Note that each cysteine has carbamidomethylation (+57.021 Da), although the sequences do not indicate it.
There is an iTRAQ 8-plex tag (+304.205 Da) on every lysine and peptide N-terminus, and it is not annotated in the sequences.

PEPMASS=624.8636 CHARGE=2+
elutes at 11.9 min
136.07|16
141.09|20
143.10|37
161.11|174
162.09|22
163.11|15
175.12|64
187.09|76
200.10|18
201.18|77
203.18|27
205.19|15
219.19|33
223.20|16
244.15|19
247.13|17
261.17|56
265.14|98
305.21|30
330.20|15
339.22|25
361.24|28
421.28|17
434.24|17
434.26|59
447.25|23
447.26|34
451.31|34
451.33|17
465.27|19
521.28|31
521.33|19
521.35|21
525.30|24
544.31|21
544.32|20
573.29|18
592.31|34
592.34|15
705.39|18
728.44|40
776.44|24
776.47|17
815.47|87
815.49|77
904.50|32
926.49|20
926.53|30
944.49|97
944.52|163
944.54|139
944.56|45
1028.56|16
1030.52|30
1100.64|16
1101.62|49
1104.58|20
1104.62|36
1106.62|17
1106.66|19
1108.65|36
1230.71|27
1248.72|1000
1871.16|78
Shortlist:
#1 ESAIAQVAR	0.90
Theoretical neutral mass: 1247.7141 Da; Precursor mass error: -1.1 ppm; Explained intensity: 42%; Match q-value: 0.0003; Order taken from the database: V7-A8
Annotation:
136.07|16 = none
141.09|20 = none
143.10|37 = none
161.11|174 = none
162.09|22 = none
163.11|15 = none
175.12|64 = y1
187.09|76 = none
200.10|18 = none
201.18|77 = none
203.18|27 = none
205.19|15 = none
219.19|33 = none
223.20|16 = none
244.15|19 = none
247.13|17 = none
261.17|56 = none
265.14|98 = none
305.21|30 = tag ion
330.20|15 = none
339.22|25 = none
361.24|28 = none
421.28|17 = none
434.24|17 = none
434.26|59 = b1
447.25|23 = none
447.26|34 = none
451.31|34 = none
451.33|17 = none
465.27|19 = none
521.28|31 = b2
521.33|19 = none
521.35|21 = none
525.30|24 = none
544.31|21 = none
544.32|20 = y5
573.29|18 = none
592.31|34 = b3
592.34|15 = none
705.39|18 = b4
728.44|40 = y7
776.44|24 = b5
776.47|17 = none
815.47|87 = y8
815.49|77 = none
904.50|32 = b6
926.49|20 = none
926.53|30 = none
944.49|97 = none
944.52|163 = none
944.54|139 = none
944.56|45 = none
1028.56|16 = none
1030.52|30 = none
1100.64|16 = none
1101.62|49 = none
1104.58|20 = none
1104.62|36 = none
1106.62|17 = none
1106.66|19 = none
1108.65|36 = none
1230.71|27 = none
1248.72|1000 = parent
1871.16|78 = none

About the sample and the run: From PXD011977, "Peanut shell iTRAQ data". Sampled organism(s): Arachis hypogaea. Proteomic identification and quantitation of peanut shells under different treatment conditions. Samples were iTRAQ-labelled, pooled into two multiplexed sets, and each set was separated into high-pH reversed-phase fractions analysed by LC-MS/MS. Conditions of this sample: run type: fraction series; material: shell; extract: high-pH reversed-phase peptide fraction; itraq channels: mixed treatment conditions. For digestion, trypsin was used. MS/MS acquired on TripleTOF 5600.